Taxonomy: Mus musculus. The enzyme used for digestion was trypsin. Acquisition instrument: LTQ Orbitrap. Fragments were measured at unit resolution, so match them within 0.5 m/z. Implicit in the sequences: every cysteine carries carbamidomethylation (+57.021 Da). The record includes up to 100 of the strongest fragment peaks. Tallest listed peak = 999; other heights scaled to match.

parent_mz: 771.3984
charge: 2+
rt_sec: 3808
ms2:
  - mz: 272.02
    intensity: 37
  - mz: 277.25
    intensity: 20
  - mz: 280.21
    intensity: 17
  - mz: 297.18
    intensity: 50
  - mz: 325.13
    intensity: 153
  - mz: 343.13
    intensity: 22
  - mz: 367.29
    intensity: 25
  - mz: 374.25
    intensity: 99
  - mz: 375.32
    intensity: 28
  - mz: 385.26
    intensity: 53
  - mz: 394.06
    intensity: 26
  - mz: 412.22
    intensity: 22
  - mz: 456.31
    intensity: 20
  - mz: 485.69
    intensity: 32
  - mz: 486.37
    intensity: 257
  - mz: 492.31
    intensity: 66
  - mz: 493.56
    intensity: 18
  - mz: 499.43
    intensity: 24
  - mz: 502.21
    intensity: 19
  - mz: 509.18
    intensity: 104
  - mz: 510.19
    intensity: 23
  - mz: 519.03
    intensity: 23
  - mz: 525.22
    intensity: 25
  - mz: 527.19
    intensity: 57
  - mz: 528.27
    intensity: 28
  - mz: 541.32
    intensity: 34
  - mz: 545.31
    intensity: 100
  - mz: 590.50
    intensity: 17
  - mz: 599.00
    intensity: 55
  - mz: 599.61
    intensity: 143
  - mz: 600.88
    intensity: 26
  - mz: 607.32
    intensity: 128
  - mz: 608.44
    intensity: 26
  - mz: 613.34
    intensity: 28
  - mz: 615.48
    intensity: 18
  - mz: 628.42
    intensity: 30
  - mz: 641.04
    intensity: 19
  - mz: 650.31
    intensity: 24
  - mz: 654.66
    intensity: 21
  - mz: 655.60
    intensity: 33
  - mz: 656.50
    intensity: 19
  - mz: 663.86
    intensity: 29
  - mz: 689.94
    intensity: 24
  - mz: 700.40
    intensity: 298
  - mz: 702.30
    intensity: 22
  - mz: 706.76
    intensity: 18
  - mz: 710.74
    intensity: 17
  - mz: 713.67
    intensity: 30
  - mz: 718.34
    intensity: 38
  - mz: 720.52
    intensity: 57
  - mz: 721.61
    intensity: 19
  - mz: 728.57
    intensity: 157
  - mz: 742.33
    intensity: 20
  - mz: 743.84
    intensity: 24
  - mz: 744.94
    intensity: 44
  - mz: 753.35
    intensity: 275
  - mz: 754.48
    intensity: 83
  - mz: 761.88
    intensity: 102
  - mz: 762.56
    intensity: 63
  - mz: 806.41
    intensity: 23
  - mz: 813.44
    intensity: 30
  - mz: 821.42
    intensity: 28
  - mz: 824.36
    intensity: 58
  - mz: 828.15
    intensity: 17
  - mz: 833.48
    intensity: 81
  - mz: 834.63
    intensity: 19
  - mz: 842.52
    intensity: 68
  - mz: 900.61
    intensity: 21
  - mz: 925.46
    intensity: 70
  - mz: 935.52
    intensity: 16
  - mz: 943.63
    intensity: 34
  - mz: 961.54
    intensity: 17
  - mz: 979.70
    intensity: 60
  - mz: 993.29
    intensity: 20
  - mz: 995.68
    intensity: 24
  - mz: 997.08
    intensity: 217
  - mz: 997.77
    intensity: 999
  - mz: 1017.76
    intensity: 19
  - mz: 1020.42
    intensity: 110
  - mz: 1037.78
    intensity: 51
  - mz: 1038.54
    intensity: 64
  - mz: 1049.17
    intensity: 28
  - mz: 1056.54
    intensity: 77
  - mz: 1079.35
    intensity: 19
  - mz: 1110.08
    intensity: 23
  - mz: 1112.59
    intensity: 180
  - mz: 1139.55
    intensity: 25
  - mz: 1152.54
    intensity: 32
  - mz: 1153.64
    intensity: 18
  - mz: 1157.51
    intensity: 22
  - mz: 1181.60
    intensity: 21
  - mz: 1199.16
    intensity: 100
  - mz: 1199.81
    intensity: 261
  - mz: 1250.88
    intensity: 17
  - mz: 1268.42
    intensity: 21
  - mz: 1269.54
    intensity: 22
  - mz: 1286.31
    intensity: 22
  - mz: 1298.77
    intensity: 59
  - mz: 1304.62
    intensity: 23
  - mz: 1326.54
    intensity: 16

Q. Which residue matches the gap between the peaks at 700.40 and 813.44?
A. Spacing 113.04 -> leucine or isoleucine (L/I), residue mass 113.08.

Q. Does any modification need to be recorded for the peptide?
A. Yes, the following: a heavy SILAC label on R14.

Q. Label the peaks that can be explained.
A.
y3 +FGR(+6)	385.26
y4 +T	486.37
y5 +I	599.61
y6 +T	700.40
y7 +L	813.44
y8 +S	900.61
y9 +P	997.77
y10 +D	1112.59
y11 +S	1199.81
y12 +V	1298.77
b3 +ENV	343.13
b5 +SD	545.31
b8 +PSL	842.52
b9 +T	943.63
b10 +I	1056.54
b11 +T	1157.51
b12 +F	1304.62
y3-H2O	367.29
y9-H2O	979.70
b3-H2O	325.13
b4-H2O	412.22
b5-H2O	527.19
b9-H2O	925.46
b10-H2O	1038.54
b11-H2O	1139.55

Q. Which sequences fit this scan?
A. ENVSDPSLTITFGR(+6)
Confidence: 0.99
Close rivals: none

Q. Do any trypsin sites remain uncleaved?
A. No site was missed.

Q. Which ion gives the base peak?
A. That's y9 at m/z 997.77, in other words the last 9 residues (PSLTITFGR), charge 1+.

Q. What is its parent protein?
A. Lysosome-associated membrane glycoprotein 1 (Lamp1, P11438), residues 77 to 90.